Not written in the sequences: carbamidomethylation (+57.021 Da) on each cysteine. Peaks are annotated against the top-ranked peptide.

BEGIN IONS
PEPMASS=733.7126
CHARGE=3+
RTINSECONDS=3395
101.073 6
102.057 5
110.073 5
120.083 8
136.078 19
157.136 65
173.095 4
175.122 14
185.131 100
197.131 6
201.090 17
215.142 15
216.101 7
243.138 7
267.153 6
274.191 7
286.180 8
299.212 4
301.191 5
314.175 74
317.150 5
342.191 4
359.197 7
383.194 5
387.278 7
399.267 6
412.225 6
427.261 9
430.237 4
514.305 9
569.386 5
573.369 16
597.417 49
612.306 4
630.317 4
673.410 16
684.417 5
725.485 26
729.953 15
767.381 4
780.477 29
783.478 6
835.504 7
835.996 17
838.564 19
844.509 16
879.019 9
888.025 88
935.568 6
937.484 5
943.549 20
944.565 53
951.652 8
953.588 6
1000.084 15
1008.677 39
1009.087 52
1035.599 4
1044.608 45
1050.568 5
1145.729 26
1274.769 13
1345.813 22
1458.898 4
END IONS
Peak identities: 136.078 Imm-Y, 175.122 y1, 569.386 y5, 943.549 y8
Call: MNQDISYLYQPYNPAILR
ID confidence: possible, 60%
Precursor neutral mass: 2198.116 Da

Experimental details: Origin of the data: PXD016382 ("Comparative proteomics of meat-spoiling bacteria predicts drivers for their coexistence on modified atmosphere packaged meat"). Conditions of this sample: material: bacterial cells; medium: meat simulation medium; time: exponential growth phase. Digestion was done with trypsin. The instrument in this experiment was Q Exactive HF-X; ions were fragmented by HCD.